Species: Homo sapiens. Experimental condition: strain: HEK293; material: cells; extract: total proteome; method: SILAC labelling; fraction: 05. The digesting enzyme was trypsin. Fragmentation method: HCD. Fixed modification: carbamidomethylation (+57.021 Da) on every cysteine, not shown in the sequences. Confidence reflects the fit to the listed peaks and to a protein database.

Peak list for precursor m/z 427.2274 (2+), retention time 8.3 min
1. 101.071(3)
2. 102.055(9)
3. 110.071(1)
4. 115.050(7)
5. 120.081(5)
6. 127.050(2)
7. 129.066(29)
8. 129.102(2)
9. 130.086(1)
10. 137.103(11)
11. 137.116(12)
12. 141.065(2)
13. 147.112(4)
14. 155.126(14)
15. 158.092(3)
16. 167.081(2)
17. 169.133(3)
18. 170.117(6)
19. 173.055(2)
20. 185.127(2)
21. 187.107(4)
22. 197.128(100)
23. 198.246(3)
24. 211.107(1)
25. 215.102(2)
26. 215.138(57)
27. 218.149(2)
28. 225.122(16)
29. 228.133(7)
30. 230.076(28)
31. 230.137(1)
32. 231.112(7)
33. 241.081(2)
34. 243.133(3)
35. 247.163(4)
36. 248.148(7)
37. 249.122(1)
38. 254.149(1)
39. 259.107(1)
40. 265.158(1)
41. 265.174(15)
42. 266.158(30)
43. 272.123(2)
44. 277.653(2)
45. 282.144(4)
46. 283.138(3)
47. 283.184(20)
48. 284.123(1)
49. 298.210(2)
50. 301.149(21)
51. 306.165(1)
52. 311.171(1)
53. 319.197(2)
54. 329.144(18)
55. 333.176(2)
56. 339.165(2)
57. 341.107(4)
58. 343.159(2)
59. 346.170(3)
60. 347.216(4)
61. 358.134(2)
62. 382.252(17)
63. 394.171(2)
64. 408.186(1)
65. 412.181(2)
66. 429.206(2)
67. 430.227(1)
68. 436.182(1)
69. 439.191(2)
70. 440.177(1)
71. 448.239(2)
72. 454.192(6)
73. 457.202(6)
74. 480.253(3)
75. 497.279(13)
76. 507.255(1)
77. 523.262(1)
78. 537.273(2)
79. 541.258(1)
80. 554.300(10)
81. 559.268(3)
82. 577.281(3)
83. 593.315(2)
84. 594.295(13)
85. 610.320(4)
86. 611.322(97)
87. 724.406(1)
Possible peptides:
1. ELGGPGAPR - highly likely
Modifications: none
Calculated mass: 852.4454 Da
Mass error: -6.0 ppm
Matched intensity: 35%
Bond coverage: 4 of 8
Precursor neutral mass: 852.440 Da
Order not shown by the fragments: P5-R9
Peak identities: 102.055 a1 | 158.092 y1-NH3 | 215.138 a2 | 225.122 b2-H2O | 228.133 internal LGG | 243.133 b2 | 277.653 y6++ | 282.144 b3-H2O | 283.138 internal GPGA | 306.165 y7++ | 339.165 b4-H2O | 480.253 y5-NH3 | 497.279 y5 | 537.273 y6-NH3 | 554.300 y6 | 594.295 y7-NH3 | 611.322 y7 | 724.406 y8